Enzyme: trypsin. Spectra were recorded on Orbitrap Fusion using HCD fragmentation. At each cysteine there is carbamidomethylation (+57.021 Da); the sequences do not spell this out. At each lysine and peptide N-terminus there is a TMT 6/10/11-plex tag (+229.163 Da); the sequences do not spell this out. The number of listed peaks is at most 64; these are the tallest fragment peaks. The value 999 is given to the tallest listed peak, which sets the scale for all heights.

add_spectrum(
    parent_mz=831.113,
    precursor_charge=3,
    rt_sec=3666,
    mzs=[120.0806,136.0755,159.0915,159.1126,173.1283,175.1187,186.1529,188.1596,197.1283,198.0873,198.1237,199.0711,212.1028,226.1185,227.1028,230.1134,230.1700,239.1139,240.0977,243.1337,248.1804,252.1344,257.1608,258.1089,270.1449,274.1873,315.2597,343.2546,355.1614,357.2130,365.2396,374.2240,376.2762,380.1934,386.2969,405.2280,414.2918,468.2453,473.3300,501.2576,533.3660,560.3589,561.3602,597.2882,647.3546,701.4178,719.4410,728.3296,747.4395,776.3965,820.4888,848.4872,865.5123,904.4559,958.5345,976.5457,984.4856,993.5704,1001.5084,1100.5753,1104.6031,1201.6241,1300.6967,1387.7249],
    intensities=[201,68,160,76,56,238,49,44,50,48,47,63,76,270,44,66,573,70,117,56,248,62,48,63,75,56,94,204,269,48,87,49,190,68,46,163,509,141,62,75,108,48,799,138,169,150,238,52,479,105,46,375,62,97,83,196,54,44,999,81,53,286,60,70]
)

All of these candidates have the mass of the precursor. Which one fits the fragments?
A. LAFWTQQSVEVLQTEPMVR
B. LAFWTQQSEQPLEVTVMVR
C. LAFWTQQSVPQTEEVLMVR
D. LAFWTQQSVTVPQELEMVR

Answer: D

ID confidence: 0.99
Fragment matches: immonium F = 120.0806 | immonium W = 159.0915 | y1 = 175.1187 | internal VP = 197.1283 | internal PQ-CO = 198.1237 | internal TQ-H2O = 212.1028 | internal PQ = 226.1185 | internal TQ = 230.1134 | whole tag = 230.1700 | internal QE-H2O = 240.0977 | internal EL = 243.1337 | y2-NH3 = 257.1608 | internal QE = 258.1089 | y2 = 274.1873 | a1 = 315.2597 | b1 = 343.2546 | internal PQE = 355.1614 | y6-NH3 2+ = 380.1934 | a2 = 386.2969 | y3 = 405.2280 | b2 = 414.2918 | internal PQEL = 468.2453 | y8 2+ = 501.2576 | a3 = 533.3660 | b3 = 561.3602 | internal PQELE = 597.2882 | y5 = 647.3546 | a4 = 719.4410 | internal PQELEM = 728.3296 | b4 = 747.4395 | y6 = 776.3965 | a5 = 820.4888 | b5 = 848.4872 | y7 = 904.4559 | b6-H2O = 958.5345 | b6 = 976.5457 | y8-NH3 = 984.4856 | y8 = 1001.5084 | y9 = 1100.5753 | b7 = 1104.6031 | y10 = 1201.6241 | y11 = 1300.6967 | y12 = 1387.7249